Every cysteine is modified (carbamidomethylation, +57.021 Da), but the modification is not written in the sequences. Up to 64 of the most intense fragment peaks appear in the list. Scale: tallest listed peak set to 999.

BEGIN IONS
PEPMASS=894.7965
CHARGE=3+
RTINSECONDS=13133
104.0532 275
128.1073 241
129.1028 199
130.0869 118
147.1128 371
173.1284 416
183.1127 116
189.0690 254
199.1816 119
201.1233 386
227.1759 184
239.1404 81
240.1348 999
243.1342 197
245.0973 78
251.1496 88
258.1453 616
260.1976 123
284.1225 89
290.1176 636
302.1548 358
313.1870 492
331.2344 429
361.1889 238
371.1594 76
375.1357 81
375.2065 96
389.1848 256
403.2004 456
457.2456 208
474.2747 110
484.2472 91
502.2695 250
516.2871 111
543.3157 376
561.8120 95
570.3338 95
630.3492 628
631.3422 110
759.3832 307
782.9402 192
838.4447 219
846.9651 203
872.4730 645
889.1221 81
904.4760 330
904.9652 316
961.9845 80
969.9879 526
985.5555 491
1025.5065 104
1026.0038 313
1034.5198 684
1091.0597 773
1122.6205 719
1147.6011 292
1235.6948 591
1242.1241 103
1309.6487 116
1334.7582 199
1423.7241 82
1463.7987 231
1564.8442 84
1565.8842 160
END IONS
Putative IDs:
- VTGMLLEMDQTEVLHLIESPDALK [confident]
Chemical formula: C117H196N28O39S2
Monoisotopic mass: 2681.3656 Da
Precursor mass error: +0.8 ppm
Intensity explained: 86%
Backbone bonds with an ion: 21 of 23
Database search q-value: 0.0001
Neutral mass: 2681.368 Da
Order taken from the database: V1-T2, P20-D21
Annotation: 240.1348 [b3-H2O], 1091.0597 [y19^2], 1122.6205 [y10], 1034.5198 [y18^2], 872.4730 [y8], 290.1176 [internal TGM], 630.3492 [y6], 258.1453 [b3], 1235.6948 [y11], 969.9879 [y17^2], 985.5555 [y9], 403.2004 [internal TGML], 331.2344 [y3], 173.1284 [a2], 201.1233 [b2], 543.3157 [y5], 147.1128 [y1], 302.1548 [internal GML], 904.4760 [y16^2], 1026.0038 [y18-NH3^2], 759.3832 [y7], 1147.6011 [y20^2], 104.0532 [imm. M], 389.1848 [b4], 189.0690 [internal GM], 502.2695 [b5], 361.1889 [a4], 1463.7987 [y13], 838.4447 [y15-NH3^2], 846.9651 [y15^2], 129.1028 [y1-H2O], 1334.7582 [y12], 243.1342 [internal LE], 782.9402 [y14^2], 227.1759 [internal LL], 260.1976 [y2], 199.1816 [internal LL-CO], 130.0869 [y1-NH3], 183.1127 [b2-H2O], 474.2747 [a5], 1025.5065 [y18-H2O^2], 561.8120 [y10^2], 284.1225 [internal PDA], 251.1496 [internal LH], 1564.8442 [y14], 375.1357 [internal MDQ], 889.1221 [prec-NH3^3], 371.1594 [internal SPDA]

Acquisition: Protease for the digest: trypsin. MS/MS acquired on Q Exactive.